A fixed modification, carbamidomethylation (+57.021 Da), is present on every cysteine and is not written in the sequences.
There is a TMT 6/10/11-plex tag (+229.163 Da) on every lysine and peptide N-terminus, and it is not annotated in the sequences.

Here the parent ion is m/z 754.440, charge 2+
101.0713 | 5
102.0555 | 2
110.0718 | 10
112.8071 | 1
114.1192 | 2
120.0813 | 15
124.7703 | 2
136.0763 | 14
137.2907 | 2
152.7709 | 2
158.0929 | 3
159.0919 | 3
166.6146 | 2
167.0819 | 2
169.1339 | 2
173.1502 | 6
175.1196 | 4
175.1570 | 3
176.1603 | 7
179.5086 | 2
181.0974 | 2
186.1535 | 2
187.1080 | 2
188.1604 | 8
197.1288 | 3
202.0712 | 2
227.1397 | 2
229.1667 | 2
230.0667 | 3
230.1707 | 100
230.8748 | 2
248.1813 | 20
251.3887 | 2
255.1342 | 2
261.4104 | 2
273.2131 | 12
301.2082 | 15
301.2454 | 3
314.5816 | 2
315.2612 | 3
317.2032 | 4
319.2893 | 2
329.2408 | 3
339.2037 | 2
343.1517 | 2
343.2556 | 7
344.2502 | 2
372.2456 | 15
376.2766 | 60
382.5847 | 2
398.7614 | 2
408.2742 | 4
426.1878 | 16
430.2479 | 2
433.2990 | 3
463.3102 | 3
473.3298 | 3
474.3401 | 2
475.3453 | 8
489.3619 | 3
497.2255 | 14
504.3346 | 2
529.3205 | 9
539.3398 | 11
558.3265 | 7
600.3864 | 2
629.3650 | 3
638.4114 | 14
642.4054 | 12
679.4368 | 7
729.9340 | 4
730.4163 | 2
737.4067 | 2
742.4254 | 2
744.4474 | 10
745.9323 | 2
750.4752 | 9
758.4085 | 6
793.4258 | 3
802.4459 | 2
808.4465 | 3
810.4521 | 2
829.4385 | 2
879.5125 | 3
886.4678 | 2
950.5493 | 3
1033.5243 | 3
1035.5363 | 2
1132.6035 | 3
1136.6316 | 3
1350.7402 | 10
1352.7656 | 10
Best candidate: AAWAEAGFVK
How sure: very high
Modified residues: only the fixed ones
Formula: C66[13C]8H112N14[15N]2O17
Calculated monoisotopic mass: 1506.8600 Da
Explained intensity: 49%
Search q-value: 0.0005
Observed mass: 1506.865 Da
Residues whose order the peaks leave open: none
Fragment annotation: 376.2766 y1 +K, 475.3453 y2 +V, 679.4368 y4 +GF, 750.4752 y5 +A, 879.5125 y6 +E, 950.5493 y7 +A, 1136.6316 y8 +W, 301.2082 b1 +A, 372.2456 b2 +A, 558.3265 b3 +W, 629.3650 b4 +A, 758.4085 b5 +E, 829.4385 b6 +A, 886.4678 b7 +G, 1033.5243 b8 +F, 1132.6035 b9 +V, 273.2131 a1, 344.2502 a2, 745.9323 p-NH3++, 102.0555 imm E, 120.0813 imm F, 159.0919 imm W, 230.1707 cleaved tag

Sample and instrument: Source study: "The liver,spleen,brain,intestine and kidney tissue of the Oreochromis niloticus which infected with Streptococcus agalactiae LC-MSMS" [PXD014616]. Sample species: Oreochromis niloticus niloticus. The sample: fraction: 5. Proteins were cut into peptides with trypsin. Run on Q Exactive, fragmented with HCD.